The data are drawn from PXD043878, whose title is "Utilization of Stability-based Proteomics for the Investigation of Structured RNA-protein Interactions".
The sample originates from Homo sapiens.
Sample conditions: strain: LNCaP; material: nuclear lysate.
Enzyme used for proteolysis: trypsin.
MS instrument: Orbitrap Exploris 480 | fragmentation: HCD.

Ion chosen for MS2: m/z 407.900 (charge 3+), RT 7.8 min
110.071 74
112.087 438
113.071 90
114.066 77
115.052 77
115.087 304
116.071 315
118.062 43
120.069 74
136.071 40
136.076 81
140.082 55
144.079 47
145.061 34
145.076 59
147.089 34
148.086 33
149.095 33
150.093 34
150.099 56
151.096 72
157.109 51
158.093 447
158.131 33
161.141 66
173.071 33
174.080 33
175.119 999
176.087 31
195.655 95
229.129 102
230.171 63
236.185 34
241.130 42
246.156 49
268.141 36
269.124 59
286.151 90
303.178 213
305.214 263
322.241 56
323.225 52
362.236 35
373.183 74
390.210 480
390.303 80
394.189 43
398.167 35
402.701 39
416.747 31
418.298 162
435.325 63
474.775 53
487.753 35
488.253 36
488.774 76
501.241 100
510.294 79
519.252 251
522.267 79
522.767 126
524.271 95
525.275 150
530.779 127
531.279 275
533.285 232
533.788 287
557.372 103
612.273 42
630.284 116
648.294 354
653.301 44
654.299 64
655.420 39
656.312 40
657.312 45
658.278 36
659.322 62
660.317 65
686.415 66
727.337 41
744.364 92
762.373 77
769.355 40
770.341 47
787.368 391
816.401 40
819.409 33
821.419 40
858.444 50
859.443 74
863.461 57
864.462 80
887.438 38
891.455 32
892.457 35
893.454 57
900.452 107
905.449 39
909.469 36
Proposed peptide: [+304.2071]-IREESGAR (99%)
Elemental formula: C44[13C]7H89N15[15N]2O17; Monoisotopic mass: 1220.6798 Da; Intensity explained: 48%; Cleavages seen: 7 of 7; Species: Homo sapiens
Labelled peaks: 112.087 [Imm-R-17]; 145.061 [internal SG]; 157.109 [y1-18]; 158.093 [y1-17]; 175.119 [y1]; 229.129 [y2-17]; 246.156 [y2]; 286.151 [y3-17]; 303.178 [y3]; 305.214 [intact tag]; 373.183 [y4-17]; 390.210 [y4]; 390.303 [a1]; 394.189 [y7-17^2]; 402.701 [y7^2]; 416.747 [b4^2]; 418.298 [b1]; 488.774 [b6^2]; 501.241 [y5-18]; 519.252 [y5]; 557.372 [b2-17]; 630.284 [y6-18]; 648.294 [y6]; 686.415 [b3-17]; 787.368 [y7-17]